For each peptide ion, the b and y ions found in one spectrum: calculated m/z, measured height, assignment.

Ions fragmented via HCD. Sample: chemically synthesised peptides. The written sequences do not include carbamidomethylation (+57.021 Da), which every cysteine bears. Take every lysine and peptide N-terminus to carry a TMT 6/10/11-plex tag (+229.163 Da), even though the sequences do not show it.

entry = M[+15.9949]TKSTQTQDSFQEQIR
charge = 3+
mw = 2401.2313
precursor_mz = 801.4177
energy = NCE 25
#	mass	Intensity	label
1	175.119	0.09	y1
2	576.328	0.18	b6 2+
3	690.881	0.09	b8 2+
4	748.395	1.00	b9 2+
5	907.463	0.36	y7
6	963.000	0.09	y14 2+
7	993.996	0.18	b13 2+
8	1022.490	0.09	y8
9	1058.025	0.09	b14 2+
10	1114.567	0.09	b15 2+

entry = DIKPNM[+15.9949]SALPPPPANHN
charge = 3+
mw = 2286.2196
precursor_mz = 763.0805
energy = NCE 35
#	mass	Intensity	label
1	133.061	0.10	y1
2	270.120	0.42	y2
3	325.156	0.06	y6 2+
4	345.197	0.41	b1
5	373.683	0.06	y7 2+
6	384.163	0.11	y3
7	408.273	0.29	b3 2+
8	422.209	0.06	y8 2+
9	455.200	0.02	y4
10	458.281	0.08	b2
11	513.821	0.17	b5 2+
12	552.253	0.17	y5
13	587.339	0.09	b6 2+
14	630.855	0.30	b7 2+
15	649.305	0.40	y6
16	666.373	0.82	b8 2+
17	722.915	1.00	b9 2+
18	746.358	0.28	y7
19	771.442	0.10	b10 2+
20	815.539	0.22	b3
21	843.411	0.34	y8
22	1331.739	0.04	b8
23	1444.823	0.08	b9

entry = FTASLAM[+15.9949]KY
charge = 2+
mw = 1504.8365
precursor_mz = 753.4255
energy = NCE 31
#	mass	Intensity	label
1	377.239	1.00	b1
2	478.286	0.62	b2
3	539.339	0.43	y2
4	549.323	0.57	b3
5	636.355	0.65	b4
6	662.889	0.54	b8 2+
7	686.374	0.46	y3
8	749.440	0.63	b5
9	757.412	0.32	y4
10	820.477	0.63	b6
11	870.496	0.10	y5
12	957.528	0.20	y6
13	967.512	0.09	b7
14	1028.565	0.17	y7
15	1129.612	0.31	y8

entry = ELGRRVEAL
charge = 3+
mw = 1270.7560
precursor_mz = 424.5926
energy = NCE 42
#	mass	Intensity	label
1	132.102	0.66	y1
2	203.139	0.18	y2
3	343.213	0.20	b4 2+
4	359.213	1.00	b1
5	372.230	0.02	y6 2+
6	400.741	0.38	y7 2+
7	421.264	0.06	b5 2+
8	457.283	0.16	y8 2+
9	470.798	0.05	b6 2+
10	472.297	0.20	b2
11	529.318	0.14	b3
12	535.319	0.05	b7 2+
13	587.351	0.06	y5
14	685.419	0.08	b4

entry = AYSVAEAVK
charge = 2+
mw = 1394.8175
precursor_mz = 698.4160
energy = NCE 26
#	mass	Intensity	label
1	301.207	0.77	b1
2	376.276	1.00	y1
3	464.271	0.52	b2
4	475.344	0.48	y2
5	546.381	0.68	y3
6	551.303	0.52	b3
7	650.371	0.65	b4
8	675.424	0.47	y4
9	721.408	0.47	b5
10	746.461	0.90	y5
11	845.529	0.33	y6
12	850.451	0.65	b6
13	921.488	0.55	b7
14	932.561	0.56	y7
15	1020.556	0.51	b8
16	1095.625	0.62	y8

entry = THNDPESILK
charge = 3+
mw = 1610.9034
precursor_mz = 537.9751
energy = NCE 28
#	mass	Intensity	label
1	234.642	0.02	b2 2+
2	245.184	0.02	y2 2+
3	291.664	0.08	b3 2+
4	301.726	0.01	y3 2+
5	331.218	0.01	b1
6	349.177	0.89	b4 2+
7	376.276	0.53	y1
8	397.703	0.12	b5 2+
9	458.289	0.43	y6 2+
10	462.225	0.57	b6 2+
11	468.277	0.09	b2
12	489.360	1.00	y2
13	505.741	0.46	b7 2+
14	515.803	0.01	y7 2+
15	562.283	0.07	b8 2+
16	582.320	0.07	b3
17	602.444	0.22	y3
18	618.825	0.04	b9 2+
19	689.476	0.46	y4
20	697.347	0.65	b4
21	818.518	0.08	y5
22	915.571	0.17	y6
23	923.442	0.04	b6
24	1010.474	0.02	b7